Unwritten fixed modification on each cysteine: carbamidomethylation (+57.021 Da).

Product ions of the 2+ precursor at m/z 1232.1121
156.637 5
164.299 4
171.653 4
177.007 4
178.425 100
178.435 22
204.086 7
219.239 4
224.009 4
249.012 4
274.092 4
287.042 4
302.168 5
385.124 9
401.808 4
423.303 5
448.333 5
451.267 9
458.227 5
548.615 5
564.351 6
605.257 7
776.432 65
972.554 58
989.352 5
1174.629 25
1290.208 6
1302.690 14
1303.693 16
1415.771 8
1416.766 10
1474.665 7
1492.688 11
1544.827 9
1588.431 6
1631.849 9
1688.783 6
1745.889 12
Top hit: TIDQM[+15.9949]LNSELQW[+15.9949]PVPDIYLR
How sure: 0.90
Modifications: oxidation on M5 and oxidation on W12
Molecular formula: C110H171N27O35S
Theoretical neutral mass: 2462.2152 Da
Precursor mass error: -2.2 ppm
Matched intensity: 54%
Backbone bonds with an ion: 12 of 19
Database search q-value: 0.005
Species: Homo sapiens
Precursor neutral mass: 2462.210 Da
Assigned peaks:
156.637 5 ?
164.299 4 ?
171.653 4 ?
177.007 4 ?
178.425 100 ?
178.435 22 ?
204.086 7 ?
219.239 4 ?
224.009 4 ?
249.012 4 ?
274.092 4 ?
287.042 4 ?
302.168 5 a3+
385.124 9 ?
401.808 4 ?
423.303 5 ?
448.333 5 ?
451.267 9 y3+
458.227 5 b4+
548.615 5 ?
564.351 6 y4+
605.257 7 b5+
776.432 65 y6+
972.554 58 y8+
989.352 5 ?
1174.629 25 y9+
1290.208 6 ?
1302.690 14 y10+
1303.693 16 y10+ isotope
1415.771 8 y11+
1416.766 10 y11+ isotope
1474.665 7 b12-NH3+
1492.688 11 ?
1544.827 9 y12+
1588.431 6 ?
1631.849 9 y13+
1688.783 6 ?
1745.889 12 y14+

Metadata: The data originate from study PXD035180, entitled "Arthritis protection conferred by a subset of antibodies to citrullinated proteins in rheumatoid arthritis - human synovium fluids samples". Sample from Homo sapiens. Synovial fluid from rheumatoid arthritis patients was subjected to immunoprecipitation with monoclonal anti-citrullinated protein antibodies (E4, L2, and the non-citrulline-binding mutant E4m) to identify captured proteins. Recorded for this sample: material: synovial fluid, immunoprecipitated; clinical group: rheumatoid arthritis. The peptides result from digestion with trypsin. Acquisition details: instrument Orbitrap Fusion Lumos, fragmentation HCD.